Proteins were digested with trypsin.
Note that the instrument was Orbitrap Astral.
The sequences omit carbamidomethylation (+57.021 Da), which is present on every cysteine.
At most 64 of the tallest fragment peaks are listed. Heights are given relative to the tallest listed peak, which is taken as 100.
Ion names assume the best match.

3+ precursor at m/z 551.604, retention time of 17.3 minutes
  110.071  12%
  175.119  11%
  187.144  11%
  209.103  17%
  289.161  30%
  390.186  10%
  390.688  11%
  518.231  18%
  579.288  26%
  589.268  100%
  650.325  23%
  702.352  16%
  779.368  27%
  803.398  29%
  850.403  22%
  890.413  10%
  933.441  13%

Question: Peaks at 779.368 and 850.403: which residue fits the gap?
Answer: The spacing of 71.035 matches alanine (A), whose residue mass is 71.037.

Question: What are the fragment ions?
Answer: 110.071 imm(H); 175.119 y1; 209.103 b2; 289.161 y2; 390.186 b8++; 518.231 y4; 579.288 b6; 589.268 y5; 650.325 b7; 702.352 y6; 779.368 b8; 803.398 y7; 850.403 b9; 933.441 b10-H2O

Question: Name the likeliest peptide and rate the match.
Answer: HAGVVDAEATIANDNR
How sure: 0.99

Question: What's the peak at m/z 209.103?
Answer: The peak at m/z 209.103 is assigned to b2, which represents the first 2 residues (HA), charge 1+.